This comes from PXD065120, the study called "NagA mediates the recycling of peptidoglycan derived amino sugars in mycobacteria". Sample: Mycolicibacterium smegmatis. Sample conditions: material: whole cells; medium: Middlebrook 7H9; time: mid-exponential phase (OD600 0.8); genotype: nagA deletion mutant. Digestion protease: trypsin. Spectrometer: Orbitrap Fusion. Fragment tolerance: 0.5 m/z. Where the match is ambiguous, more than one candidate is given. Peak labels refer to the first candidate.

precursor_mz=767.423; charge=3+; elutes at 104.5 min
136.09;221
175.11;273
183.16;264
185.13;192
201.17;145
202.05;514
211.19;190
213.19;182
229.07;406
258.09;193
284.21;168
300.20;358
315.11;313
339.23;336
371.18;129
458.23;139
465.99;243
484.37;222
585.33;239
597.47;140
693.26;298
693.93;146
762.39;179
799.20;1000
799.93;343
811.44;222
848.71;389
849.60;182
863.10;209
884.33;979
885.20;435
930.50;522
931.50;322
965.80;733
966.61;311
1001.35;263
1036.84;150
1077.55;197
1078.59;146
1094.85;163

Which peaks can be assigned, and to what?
[(175.11, "y1"), (484.37, "y4"), (597.47, "y5"), (693.26, "y11++"), (799.20, "y13++"), (848.71, "y14++"), (884.33, "y15++"), (965.80, "y16++"), (1001.35, "y17++"), (1036.84, "y18++"), (229.07, "b2"), (300.20, "b3"), (371.18, "b4"), (211.19, "b2-H2O"), (201.17, "a2"), (136.09, "immonium Y")]

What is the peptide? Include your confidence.
LDAAYAVPDRFWAQVLPIVR (0.99)

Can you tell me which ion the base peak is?
m/z 799.20 is labelled y13++, which refers to the last 13 residues (PDRFWAQVLPIVR), charge 2+.

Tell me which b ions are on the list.
b2, b3 and b4.

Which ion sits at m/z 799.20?
m/z 799.20 = y13++; the last 13 residues (PDRFWAQVLPIVR), charge 2+.

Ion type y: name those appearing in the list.
y1, y4, y5, y11, y13, y14, y15, y16, y17 and y18.